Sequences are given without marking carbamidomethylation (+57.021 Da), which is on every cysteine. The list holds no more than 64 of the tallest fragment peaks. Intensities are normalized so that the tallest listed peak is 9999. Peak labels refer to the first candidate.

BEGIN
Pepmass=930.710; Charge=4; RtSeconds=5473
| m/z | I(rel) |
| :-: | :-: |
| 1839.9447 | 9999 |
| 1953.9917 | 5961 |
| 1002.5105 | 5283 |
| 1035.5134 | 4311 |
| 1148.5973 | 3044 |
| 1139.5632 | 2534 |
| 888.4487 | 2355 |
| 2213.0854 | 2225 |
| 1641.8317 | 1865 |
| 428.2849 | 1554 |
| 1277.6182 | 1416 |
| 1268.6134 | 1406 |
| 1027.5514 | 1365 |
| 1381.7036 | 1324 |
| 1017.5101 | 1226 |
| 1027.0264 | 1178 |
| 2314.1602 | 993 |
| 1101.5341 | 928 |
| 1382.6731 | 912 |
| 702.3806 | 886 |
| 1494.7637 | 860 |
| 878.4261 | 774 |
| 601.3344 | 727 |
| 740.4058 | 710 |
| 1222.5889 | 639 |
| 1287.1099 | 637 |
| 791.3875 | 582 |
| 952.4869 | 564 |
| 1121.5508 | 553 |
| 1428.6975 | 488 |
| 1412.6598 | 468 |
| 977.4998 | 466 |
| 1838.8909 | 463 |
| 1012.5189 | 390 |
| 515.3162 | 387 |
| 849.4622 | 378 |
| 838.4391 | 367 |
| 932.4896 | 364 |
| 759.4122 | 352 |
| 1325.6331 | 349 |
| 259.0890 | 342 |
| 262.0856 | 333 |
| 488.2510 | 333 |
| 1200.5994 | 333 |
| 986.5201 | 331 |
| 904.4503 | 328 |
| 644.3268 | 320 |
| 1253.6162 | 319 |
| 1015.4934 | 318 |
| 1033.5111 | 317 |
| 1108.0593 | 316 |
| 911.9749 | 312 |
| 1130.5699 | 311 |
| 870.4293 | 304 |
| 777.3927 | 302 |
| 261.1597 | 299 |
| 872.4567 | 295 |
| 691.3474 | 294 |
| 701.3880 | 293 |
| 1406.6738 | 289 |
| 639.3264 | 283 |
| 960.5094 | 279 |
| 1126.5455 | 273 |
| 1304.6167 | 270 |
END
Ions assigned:
y4	428.2849
y5	515.3162
y7	777.3927
y9	1002.5105
y10	1139.5632
y11	1268.6134
y12	1381.7036
y12^2+	691.3474
y13	1494.7637
y14	1641.8317
y16	1839.9447
y17	1953.9917
y17^2+	977.4998
y18^2+	1027.0264
y19	2213.0854
y20	2314.1602
b4	488.2510
b5	601.3344
b6	702.3806
b7	759.4122
b8	888.4487
b9	1035.5134
b10	1148.5973
b11^2+	639.3264
b12	1406.6738
y10-18	1121.5508
y16-17^2+	911.9749
y22-18^2+	1277.6182
b8-18	870.4293
b9-18	1017.5101
b10-18	1130.5699
internal EE	259.0890
internal FI	261.1597
internal TC	262.0856
internal PTFILE	701.3880
Peptide candidates:
- MIDKLTGEFIEETCVNPTFILEHPQMMSPLAK	0.99
Mods: only the fixed ones
Theoretical neutral mass: 3718.8119 Da
Cleavages seen: 22 of 31
Source protein: lysine--tRNA ligase (SMACR_01083, A0A8S8ZWU0)
Observed mass: 3718.811 Da
Stretches of unproven order: M1-K4, P17-T18, P24-Q25, P29-K32

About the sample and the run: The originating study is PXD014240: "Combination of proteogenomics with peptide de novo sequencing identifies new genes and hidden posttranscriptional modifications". The sample material stems from Sordaria macrospora. Conditions of this sample: strain: R19027 (wild type); genotype: wild type; genome: PRJNA391581; material: mycelium; time: 7 days; medium: BMM liquid medium; method: trypsin digestion, pH 8. The peptides come from proteins digested with trypsin.